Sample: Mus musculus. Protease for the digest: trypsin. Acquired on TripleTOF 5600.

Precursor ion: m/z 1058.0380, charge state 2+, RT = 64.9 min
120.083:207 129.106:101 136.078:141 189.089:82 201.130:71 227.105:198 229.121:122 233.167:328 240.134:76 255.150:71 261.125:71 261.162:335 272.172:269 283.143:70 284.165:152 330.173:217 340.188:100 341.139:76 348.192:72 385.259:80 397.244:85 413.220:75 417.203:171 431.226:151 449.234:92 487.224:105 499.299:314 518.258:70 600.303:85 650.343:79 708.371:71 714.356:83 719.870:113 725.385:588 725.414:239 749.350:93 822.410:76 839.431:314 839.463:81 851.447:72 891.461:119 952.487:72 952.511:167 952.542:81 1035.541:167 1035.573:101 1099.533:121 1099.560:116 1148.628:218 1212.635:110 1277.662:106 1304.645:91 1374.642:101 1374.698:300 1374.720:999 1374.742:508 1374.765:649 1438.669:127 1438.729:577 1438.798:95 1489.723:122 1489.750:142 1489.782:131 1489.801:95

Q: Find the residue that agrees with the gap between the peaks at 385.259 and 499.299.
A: Gap 114.040: asparagine (N), residue mass 114.043.

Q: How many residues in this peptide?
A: The peptide is 18 residues long.

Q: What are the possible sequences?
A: LFSTLDPELM[Oxidation]LNPENLPR
Confidence: confident
Other candidates: nothing close

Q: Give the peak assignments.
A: 725.39 (y6), 1438.73 (y12), 1374.74 (y12-64), 261.16 (b2), 233.17 (a2), 839.43 (y7), 499.30 (y4), 272.17 (y2), 120.08 (imm(F)), 952.51 (y8), 431.23 (b4-18), 1099.56 (y9), 719.87 (y12^2), 1212.64 (y10), 487.22 (PELM[Oxidation] internal), 340.19 (PEL internal), 449.23 (b4), 600.30 (PELM[Oxidation]L internal), 385.26 (y3), 822.41 (y7-17), 348.19 (b3), 708.37 (y6-17)